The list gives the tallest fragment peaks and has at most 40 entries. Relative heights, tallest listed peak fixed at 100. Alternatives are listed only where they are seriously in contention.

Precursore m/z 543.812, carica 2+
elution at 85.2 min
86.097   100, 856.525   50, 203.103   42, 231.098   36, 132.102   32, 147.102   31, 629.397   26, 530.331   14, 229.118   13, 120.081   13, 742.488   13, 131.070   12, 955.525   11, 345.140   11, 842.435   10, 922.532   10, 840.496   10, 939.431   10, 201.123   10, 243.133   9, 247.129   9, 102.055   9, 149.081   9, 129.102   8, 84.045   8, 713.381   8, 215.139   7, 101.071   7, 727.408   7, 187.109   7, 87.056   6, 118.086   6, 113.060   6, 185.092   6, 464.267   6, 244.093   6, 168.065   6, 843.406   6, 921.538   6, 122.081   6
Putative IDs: {"TENLVRELL": 0.99}
Mods: none
Formula: C47H83N13O16
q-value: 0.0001
Taxon: Homo sapiens
Fragment annotation:
- 84.045: immonium E-H2O
- 86.097: immonium L/I
- 87.056: immonium N
- 102.055: immonium E
- 132.102: y1
- 203.103: a2
- 215.139: int. EL-CO
- 231.098: b2
- 243.133: int. EL
- 244.093: int. EN
- 345.140: b3
- 530.331: y4
- 629.397: y5
- 742.488: y6
- 842.435: b7
- 856.525: y7
- 955.525: b8

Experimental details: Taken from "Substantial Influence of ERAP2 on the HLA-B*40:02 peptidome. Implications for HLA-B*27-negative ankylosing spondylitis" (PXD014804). The sample under study is from Homo sapiens. Protease treatment was omitted before the peptides were measured. MS instrument: Q Exactive | fragmentation: HCD.